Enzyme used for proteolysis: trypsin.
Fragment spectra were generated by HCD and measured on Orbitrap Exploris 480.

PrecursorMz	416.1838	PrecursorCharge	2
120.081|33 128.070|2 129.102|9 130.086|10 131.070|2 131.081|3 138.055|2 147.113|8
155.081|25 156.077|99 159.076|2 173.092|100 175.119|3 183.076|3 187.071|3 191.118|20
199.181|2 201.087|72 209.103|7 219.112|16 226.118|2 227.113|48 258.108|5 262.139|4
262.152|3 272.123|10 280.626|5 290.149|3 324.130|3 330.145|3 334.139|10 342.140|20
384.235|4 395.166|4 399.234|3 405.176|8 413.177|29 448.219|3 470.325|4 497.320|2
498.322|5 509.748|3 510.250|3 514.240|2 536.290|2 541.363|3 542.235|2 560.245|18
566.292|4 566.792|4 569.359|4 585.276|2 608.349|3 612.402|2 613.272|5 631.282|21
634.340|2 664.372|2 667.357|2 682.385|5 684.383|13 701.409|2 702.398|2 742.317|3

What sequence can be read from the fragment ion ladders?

Charge 2+ and m/z 416.1838 put the neutral mass of the precursor at 830.353 Da.

y ions read from the C-terminal end; the starting point is water plus a proton (19.018):
y1 156.077: +137.059 = H
y2 227.113: +71.036 = A
y3 342.140: +115.027 = D
y4 413.177: +71.037 = A
y5 560.245: +147.068 = F
y6 631.282: +71.037 = A
Final y -> MH+: 200.08 = possibly A + E (order not shown)

b series, reading in from the N-terminus, initial value a proton (1.007):
b2 201.087: +200.080 = possibly A + E (order not shown)
b3 272.123: +71.036 = A

That gives {200.080}AFADAH; these steps do not settle the rest.

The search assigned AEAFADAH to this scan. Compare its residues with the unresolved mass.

- AE: calculated 200.080, observed 200.080
Calculated mass 830.356 Da; observed 830.353 Da.

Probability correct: 0.99
Peak identities: Imm-F 120.081 | y1 156.077 | internal AD-CO 159.076 | a2 173.092 | b2-H2O 183.076 | internal AD 187.071 | internal AF-CO 191.118 | b2 201.087 | y2-H2O 209.103 | internal AF 219.112 | y2 227.113 | internal ADA 258.108 | b3 272.123 | y5²⁺ 280.626 | internal AFA 290.149 | y3-H2O 324.130 | internal FAD 334.139 | y3 342.140 | y4-H2O 395.166 | internal AFAD 405.176 | y4 413.177 | y5-H2O 542.235 | y5 560.245 | y6-H2O 613.272 | y6 631.282 | y7-H2O 742.317